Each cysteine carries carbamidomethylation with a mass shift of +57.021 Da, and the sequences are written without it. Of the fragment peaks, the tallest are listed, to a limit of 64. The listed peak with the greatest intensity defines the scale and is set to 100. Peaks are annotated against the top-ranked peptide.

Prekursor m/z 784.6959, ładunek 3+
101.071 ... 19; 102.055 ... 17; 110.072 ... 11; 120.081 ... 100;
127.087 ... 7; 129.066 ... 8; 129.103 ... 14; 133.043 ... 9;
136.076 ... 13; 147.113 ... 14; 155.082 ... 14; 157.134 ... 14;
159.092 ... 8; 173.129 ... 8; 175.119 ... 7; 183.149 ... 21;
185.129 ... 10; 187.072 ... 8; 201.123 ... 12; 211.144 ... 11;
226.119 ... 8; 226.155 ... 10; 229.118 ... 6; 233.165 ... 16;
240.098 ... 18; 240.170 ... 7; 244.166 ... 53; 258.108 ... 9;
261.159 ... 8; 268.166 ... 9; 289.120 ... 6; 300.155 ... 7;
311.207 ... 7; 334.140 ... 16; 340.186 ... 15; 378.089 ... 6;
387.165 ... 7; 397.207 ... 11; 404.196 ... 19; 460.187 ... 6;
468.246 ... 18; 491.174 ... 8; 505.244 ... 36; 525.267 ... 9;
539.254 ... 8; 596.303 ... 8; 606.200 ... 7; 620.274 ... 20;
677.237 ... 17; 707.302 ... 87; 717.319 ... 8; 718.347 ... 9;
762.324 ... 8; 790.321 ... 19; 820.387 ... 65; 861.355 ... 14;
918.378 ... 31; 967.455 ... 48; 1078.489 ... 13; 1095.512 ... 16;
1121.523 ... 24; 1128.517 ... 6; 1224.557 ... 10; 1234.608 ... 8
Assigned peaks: [(147.113, "y1 +K"), (244.166, "y2 +P"), (404.196, "y3 +C"), (505.244, "y4 +T"), (620.274, "y5 +D"), (707.302, "y6 +S"), (820.387, "y7 +I"), (967.455, "y8 +F"), (1095.512, "y9 +Q"), (1224.557, "y10 +E"), (185.129, "b2 +AL"), (300.155, "b3 +D"), (460.187, "b4 +C"), (677.237, "b6 +CG"), (790.321, "b7 +I"), (861.355, "b8 +A"), (918.378, "b9 +G"), (1128.517, "b11 +PL"), (129.103, "y1-H2O"), (226.155, "y2-H2O"), (387.165, "y3-NH3"), (1078.489, "y9-NH3"), (539.254, "y9-H2O(2+)"), (157.134, "a2"), (762.324, "a7"), (127.087, "int GP-CO"), (129.066, "int AG"), (155.082, "int GP"), (173.129, "int IS-CO"), (183.149, "int PL-CO"), (201.123, "int IS"), (211.144, "int PL"), (226.119, "int AGP"), (229.118, "int LD"), (233.165, "int FI-CO"), (240.098, "int EQ-H2O"), (258.108, "int EQ"), (261.159, "int FI"), (268.166, "int GPL"), (340.186, "int PLE"), (378.089, "int CCG"), (397.207, "int GPLE"), (468.246, "int PLEQ"), (491.174, "int CCGI"), (101.071, "immonium Q"), (102.055, "immonium E"), (120.081, "immonium F"), (133.043, "immonium C(cam)")]
Likeliest peptide: ALDCCGIAGPLEQFISDTCPK
ID confidence: 0.99
Formula: C99H158N26O34S3
Calculated monoisotopic mass: 2351.0596 Da
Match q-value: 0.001
Precursor neutral mass: 2351.066 Da
Stretches of unproven order: A1-L2, C5-G6, P10-L11

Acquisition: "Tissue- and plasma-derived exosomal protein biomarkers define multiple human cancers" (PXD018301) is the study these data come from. The study covers Homo sapiens and Mus musculus. The sample: strain: 4T1 (breast cancer cell line); material: exosomes from cell culture supernatant; extract: sequential ultracentrifugation, tryptic digest. The peptides result from digestion with trypsin. The data were collected using HCD fragmentation.